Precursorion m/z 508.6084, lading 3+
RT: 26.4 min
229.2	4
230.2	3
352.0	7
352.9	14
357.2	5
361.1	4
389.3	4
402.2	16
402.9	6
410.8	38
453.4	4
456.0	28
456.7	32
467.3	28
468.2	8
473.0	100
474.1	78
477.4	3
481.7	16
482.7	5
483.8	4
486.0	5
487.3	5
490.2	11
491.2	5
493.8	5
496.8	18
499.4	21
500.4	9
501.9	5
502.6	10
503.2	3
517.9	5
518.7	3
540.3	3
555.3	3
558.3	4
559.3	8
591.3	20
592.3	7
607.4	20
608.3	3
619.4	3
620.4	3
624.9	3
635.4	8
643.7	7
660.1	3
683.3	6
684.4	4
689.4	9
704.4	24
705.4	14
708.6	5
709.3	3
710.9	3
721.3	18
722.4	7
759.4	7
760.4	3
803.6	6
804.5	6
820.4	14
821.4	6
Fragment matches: 389.3 y3, 490.2 y4, 591.3 y5, 704.4 y6, 352.9 y6(2+), 558.3 b5, 721.3 b6, 361.1 b6(2+), 820.4 b7, 410.8 b7(2+), 467.3 b8(2+), 624.9 b11(2+), 689.4 b12(2+), 559.3 b10-H2O(2+), 502.6 precursor-H2O(3+), 592.3 y5 13C, 705.4 y6 13C, 722.4 b6 13C, 821.4 b7 13C
ID: RANESYVITTLEK (confidence 0.99)
Mods: none | Precursor error: +2.8 ppm | Explained intensity: 33% | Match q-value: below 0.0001 | Observed mass: 1522.803 Da | Stretches of unproven order: R1-S5

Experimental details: Organism of origin: Eubacterium limosum. The sample: strain: ATCC 8486; genome: CP019962.1; material: cells; treatment: gamma-butyrobetaine as growth substrate; dose: 50 mM; medium: defined anaerobic low salt medium. Proteolytic enzyme: trypsin. The instrument in this experiment was Orbitrap Fusion. Fragment masses are of low resolution, good to about 0.5 m/z.